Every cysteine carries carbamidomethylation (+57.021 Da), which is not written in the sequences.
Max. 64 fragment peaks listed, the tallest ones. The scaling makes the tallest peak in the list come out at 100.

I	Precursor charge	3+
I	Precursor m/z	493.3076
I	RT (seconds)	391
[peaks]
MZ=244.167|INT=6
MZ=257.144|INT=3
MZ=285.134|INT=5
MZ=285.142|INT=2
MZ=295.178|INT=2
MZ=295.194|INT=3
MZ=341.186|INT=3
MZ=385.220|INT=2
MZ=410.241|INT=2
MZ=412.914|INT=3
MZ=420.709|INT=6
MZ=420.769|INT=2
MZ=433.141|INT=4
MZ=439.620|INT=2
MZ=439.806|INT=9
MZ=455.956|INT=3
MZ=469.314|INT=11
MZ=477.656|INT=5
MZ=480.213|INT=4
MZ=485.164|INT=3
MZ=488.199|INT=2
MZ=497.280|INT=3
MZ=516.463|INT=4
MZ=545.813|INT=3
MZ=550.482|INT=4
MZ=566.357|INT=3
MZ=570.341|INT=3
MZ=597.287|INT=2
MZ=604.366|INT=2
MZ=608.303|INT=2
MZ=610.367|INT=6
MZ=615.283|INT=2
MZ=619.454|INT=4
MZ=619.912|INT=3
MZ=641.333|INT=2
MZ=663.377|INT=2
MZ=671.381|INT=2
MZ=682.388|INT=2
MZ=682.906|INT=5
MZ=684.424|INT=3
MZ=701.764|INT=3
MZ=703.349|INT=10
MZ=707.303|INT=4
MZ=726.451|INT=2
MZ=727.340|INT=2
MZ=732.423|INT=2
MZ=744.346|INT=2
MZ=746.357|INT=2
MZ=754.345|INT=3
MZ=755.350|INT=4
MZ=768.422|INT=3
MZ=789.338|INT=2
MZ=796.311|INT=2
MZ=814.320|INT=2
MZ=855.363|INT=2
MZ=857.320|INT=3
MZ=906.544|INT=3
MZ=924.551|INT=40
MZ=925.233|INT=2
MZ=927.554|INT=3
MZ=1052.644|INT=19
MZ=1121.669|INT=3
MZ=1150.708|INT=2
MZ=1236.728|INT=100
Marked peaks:
244.17	y2
469.31	y4
726.45	y6
924.55	y8
1052.64	y9
570.34	y10^2
1236.73	y11
412.91	y11^3
906.54	y8-H2O
1121.67	y10-H2O
410.24	int PSKP
Peptide call: IKPSKPTEKPKPK
Posterior probability: 99%
Monoisotopic mass: 1476.9028 Da; Precursor mass error: -1.2 ppm; Intensity explained: 54%; Backbone bonds with an ion: 7 of 12; Precursor neutral mass: 1476.901 Da; Residues whose order the peaks leave open: I1-K2, P6-T7, E8-K9, P10-K11, P12-K13

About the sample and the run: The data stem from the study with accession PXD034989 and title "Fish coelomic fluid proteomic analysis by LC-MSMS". For digestion, trypsin was used. Which instrument? timsTOF Pro.